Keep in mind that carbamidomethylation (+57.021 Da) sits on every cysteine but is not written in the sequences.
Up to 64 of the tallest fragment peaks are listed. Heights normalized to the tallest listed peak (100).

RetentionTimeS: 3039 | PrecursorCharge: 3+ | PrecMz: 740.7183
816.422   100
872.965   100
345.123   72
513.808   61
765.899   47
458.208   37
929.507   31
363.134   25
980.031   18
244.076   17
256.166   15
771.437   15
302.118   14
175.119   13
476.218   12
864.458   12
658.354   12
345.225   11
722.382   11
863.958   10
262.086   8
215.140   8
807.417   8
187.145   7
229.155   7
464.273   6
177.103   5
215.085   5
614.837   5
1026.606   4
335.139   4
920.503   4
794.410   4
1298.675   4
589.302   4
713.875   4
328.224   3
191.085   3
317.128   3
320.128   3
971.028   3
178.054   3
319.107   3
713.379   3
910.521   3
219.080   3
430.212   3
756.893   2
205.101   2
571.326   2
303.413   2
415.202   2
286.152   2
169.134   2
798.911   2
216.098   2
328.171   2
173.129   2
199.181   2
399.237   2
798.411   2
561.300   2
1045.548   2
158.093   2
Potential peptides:
1. [+43.0058]-SMTLLTSQSSDVRPLSEGIR 90%
Modifications: carbamylation on the N-terminus
Mass error: +5.2 ppm
Intensity explained: 88%
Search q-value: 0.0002
Protein: Probable cytosol aminopeptidase (pepA, A0A0S4KS88)
Residues: 159-178
Taxon: Candidatus Nitrospira
Observed mass: 2219.133 Da
Residues the ladder does not order: P14-L15, S16-E17, G18-I19
Annotation: 175.119 -> y_1, 345.225 -> y_3, 561.300 -> y_5, 771.437 -> y_7, 464.273 -> y_8^2, 1026.606 -> y_9, 513.808 -> y_9^2, 571.326 -> y_10^2, 614.837 -> y_11^2, 658.354 -> y_12^2, 722.382 -> y_13^2, 765.899 -> y_14^2, 816.422 -> y_15^2, 872.965 -> y_16^2, 929.507 -> y_17^2, 980.031 -> y_18^2, 1045.548 -> y_19^2, 262.086 -> b_2, 363.134 -> b_3, 476.218 -> b_4, 589.302 -> b_5, 158.093 -> y_1-NH3, 910.521 -> y_8-NH3, 1298.675 -> y_12-NH3, 713.379 -> y_13-H2O^2, 713.875 -> y_13-NH3^2, 756.893 -> y_14-H2O^2, 807.417 -> y_15-H2O^2, 863.958 -> y_16-H2O^2, 864.458 -> y_16-NH3^2, 920.503 -> y_17-H2O^2, 971.028 -> y_18-H2O^2, 244.076 -> b_2-H2O, 345.123 -> b_3-H2O, 458.208 -> b_4-H2O, 335.139 -> a_3, 187.145 -> internal TL-CO, 215.140 -> internal TL, 216.098 -> internal SQ, 328.224 -> internal TLL

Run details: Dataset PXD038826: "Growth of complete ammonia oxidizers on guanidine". The sample derives from Candidatus Nitrospira inopinata. Proteomics of the comammox bacterium Nitrospira inopinata grown on guanidine or ammonium as sole substrate. The design compares protein expression between the two substrate treatments, with replicate cultures. Proteolysis: trypsin. Spectra from Q Exactive HF, fragmentation method HCD.